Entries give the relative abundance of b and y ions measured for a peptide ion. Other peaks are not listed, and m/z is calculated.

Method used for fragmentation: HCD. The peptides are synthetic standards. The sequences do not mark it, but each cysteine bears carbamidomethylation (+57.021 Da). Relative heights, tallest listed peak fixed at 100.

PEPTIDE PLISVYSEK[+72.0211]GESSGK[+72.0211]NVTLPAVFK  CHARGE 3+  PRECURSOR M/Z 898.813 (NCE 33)
147.113|25% [y1]
211.144|48% [b2]
294.181|100% [y2]
324.228|16% [b3]
393.250|9% [y3]
411.260|9% [b4]
464.287|3% [y4]
510.329|3% [b5]
561.340|22% [y5]
673.392|2% [b6]
775.471|10% [y7]
874.540|3% [y8]
988.583|6% [y9]
1245.720|2% [y11]

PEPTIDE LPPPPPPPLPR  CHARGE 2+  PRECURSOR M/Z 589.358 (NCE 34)
175.119|4% [y1]
211.144|20% [b2]
272.172|1% [y2]
290.184|6% [y5++]
308.197|4% [b3]
338.711|17% [y6++]
387.237|32% [y7++]
405.250|2% [b4]
435.763|44% [y8++]
482.309|2% [y4]
484.290|37% [y9++]
502.302|1% [b5]
532.816|21% [y10++]
579.361|7% [y5]
599.355|1% [b6]
676.414|17% [y6]
773.467|37% [y7]
870.520|47% [y8]
967.572|100% [y9]
1064.625|1% [y10]

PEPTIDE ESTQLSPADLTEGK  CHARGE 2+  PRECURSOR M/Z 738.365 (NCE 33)
147.113|28% [y1]
204.134|20% [y2]
217.082|12% [b2]
434.225|20% [y4]
547.309|12% [y5]
662.336|14% [y6]
733.373|10% [y7]
830.425|100% [y8]
917.457|98% [y9]
1030.542|38% [y10]

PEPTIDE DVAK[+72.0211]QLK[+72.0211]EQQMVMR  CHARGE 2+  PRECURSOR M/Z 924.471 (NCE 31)
175.119|55% [y1]
215.103|64% [b2]
286.140|28% [b3]
306.159|69% [y2]
405.228|52% [y3]
461.218|1% [y7++]
486.256|40% [b4]
536.268|42% [y4]
561.276|1% [y8++]
614.314|13% [b5]
617.818|2% [y9++]
664.327|43% [y5]
681.847|1% [y10++]
727.398|23% [b6]
781.905|12% [y11++]
792.385|45% [y6]
817.424|7% [y12++]
921.428|81% [y7]
927.515|11% [b7]
1056.557|1% [b8]
1121.544|94% [y8]
1234.628|95% [y9]
1312.674|3% [b10]
1362.687|100% [y10]
1562.803|4% [y11]
1633.840|3% [y12]

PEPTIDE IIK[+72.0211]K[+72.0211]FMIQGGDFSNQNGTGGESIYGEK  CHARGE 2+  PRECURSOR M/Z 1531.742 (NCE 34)
147.113|20% [y1]
333.177|37% [y3]
427.292|100% [b3]
496.240|83% [y4]
627.408|24% [b4]
696.356|39% [y6]
774.476|47% [b5]
882.420|23% [y8]
939.442|26% [y9]
1097.511|29% [y11]
1211.554|30% [y12]

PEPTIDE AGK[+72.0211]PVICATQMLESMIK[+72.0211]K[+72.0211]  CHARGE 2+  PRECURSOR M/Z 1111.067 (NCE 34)
129.066|7% [b2]
329.182|100% [b3]
426.235|14% [b4]
525.303|15% [b5]
848.920|29% [y13++]
879.449|13% [y6]
1251.632|16% [y9]
1352.680|10% [y10]
1423.717|12% [y11]

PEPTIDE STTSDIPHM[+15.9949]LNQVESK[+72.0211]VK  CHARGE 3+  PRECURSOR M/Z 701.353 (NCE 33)
147.113|58% [y1]
189.087|69% [b2]
246.181|31% [y2]
446.297|9% [y3]
492.194|4% [b5]
533.329|31% [y4]
662.372|40% [y5]
700.864|40% [y11++]
749.390|100% [y12++]
761.440|29% [y6]
805.932|16% [y13++]
863.446|8% [y14++]
889.499|12% [y7]
906.962|19% [y15++]
957.485|22% [y16++]
1003.542|29% [y8]
1116.626|26% [y9]
1263.661|23% [y10]
1400.720|8% [y11]
1497.773|15% [y12]

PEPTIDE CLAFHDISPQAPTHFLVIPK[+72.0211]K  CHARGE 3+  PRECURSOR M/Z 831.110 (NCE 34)
147.113|16% [y1]
347.229|16% [y2]
444.282|100% [y3]
492.228|2% [b4]
527.326|5% [y8++]
557.366|12% [y4]
626.377|5% [y10++]
656.434|5% [y5]
661.895|2% [y11++]
769.518|6% [y6]
774.451|6% [y13++]
817.967|2% [y14++]
916.587|10% [y7]
1000.552|3% [y17++]
1053.646|2% [y8]
1251.746|9% [y10]
1322.783|2% [y11]
1547.894|3% [y13]
1634.927|2% [y14]

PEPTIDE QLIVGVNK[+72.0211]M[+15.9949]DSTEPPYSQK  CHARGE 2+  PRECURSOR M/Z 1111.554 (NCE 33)
147.113|5% [y1]
242.150|24% [b2]
275.171|2% [y2]
355.234|21% [b3]
362.203|10% [y3]
511.324|3% [b5]
622.320|12% [y5]
719.372|100% [y6]
848.415|6% [y7]
949.463|5% [y8]
1036.495|5% [y9]
1047.525|9% [y18++]
1151.521|6% [y10]
1612.716|3% [y13]
1768.806|3% [y15]